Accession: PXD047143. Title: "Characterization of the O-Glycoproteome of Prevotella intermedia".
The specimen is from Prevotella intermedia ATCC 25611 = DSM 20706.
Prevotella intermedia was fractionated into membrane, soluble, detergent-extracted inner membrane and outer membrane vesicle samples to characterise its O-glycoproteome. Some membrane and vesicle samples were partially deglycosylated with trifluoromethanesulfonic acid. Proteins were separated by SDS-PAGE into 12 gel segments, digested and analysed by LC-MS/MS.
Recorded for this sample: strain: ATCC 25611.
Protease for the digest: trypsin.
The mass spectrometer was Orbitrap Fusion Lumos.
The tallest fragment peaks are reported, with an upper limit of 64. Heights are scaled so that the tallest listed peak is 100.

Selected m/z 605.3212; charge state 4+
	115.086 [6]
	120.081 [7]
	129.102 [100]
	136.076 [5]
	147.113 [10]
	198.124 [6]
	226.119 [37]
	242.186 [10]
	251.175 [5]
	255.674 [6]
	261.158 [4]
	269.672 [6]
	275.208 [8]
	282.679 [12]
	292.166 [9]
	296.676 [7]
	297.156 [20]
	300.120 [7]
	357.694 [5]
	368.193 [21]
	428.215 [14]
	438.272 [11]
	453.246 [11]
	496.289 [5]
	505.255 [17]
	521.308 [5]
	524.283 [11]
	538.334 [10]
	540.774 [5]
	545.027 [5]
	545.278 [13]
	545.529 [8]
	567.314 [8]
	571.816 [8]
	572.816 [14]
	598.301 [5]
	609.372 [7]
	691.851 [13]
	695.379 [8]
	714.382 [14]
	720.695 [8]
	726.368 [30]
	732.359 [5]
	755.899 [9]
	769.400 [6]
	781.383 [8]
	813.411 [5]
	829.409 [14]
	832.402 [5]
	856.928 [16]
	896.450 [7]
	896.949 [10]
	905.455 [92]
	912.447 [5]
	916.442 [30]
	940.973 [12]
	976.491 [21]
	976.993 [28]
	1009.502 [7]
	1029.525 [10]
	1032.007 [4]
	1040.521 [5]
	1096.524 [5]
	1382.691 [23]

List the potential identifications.
IKPQAAPSDKPQQLSDFEYKK - secure, 99%

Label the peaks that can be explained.
129.102 y1-H2O | 905.455 y15(2+) | 226.119 internal PQ | 726.368 y19(3+) | 916.442 y7 | 976.993 y17(2+)+i | 1382.691 y11 | 976.491 y17(2+) | 368.193 internal PQAA | 297.156 internal PQA | 856.928 y14(2+) | 714.382 y5 | 428.215 internal PSDK | 829.409 y6 | 545.278 y19(4+)+i | 691.851 y11(2+) | 940.973 y16(2+) | 438.272 y3 | 147.113 y1 | 242.186 b2 | 538.334 b5 | 896.949 y15-NH3(2+) | 1029.525 y8 | 755.899 y12(2+) | 292.166 internal YK | 275.208 y2 | 545.529 y19(4+)+2i | 695.379 b13(2+) | 567.314 y4 | 296.676 b6-NH3(2+) | 609.372 b6 | 300.120 internal PSD | 896.450 y15-H2O(2+) | 120.081 immonium F | 198.124 internal PQ-CO | 269.672 b5(2+) | 357.694 y5(2+) | 1040.521 y18(2+) | 545.027 y19(4+) | 521.308 b5-NH3 | 813.411 y13(2+) | 136.076 immonium Y | 261.158 b5-NH3(2+) | 1032.007 y18-NH3(2+)